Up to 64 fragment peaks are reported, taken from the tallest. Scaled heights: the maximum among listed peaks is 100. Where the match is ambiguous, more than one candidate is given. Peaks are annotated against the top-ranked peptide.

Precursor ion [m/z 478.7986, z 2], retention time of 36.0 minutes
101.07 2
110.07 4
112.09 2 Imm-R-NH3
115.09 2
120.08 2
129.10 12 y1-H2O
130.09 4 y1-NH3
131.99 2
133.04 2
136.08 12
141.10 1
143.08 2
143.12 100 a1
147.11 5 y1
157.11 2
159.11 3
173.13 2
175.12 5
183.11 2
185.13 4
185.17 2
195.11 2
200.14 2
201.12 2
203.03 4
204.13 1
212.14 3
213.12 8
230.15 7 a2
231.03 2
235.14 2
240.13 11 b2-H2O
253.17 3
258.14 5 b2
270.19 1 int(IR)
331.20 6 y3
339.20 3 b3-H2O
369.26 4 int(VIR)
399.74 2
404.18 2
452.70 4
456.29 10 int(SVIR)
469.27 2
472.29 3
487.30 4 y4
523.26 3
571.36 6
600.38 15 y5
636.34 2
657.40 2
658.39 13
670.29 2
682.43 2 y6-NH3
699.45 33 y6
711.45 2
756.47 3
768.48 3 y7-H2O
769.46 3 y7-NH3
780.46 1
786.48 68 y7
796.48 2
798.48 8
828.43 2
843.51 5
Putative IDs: {"[+57.0215]-ISVIRPSK": "65%", "another sequence or form": "35%"}
Measured neutral mass: 955.583 Da

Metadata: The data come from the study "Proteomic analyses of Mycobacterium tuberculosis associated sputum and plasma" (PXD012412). Organisms in this study: Mycobacterium tuberculosis and Homo sapiens. Sample conditions: extract: FASP tryptic digest. Cleaved with trypsin. Instrument: Q Exactive, HCD.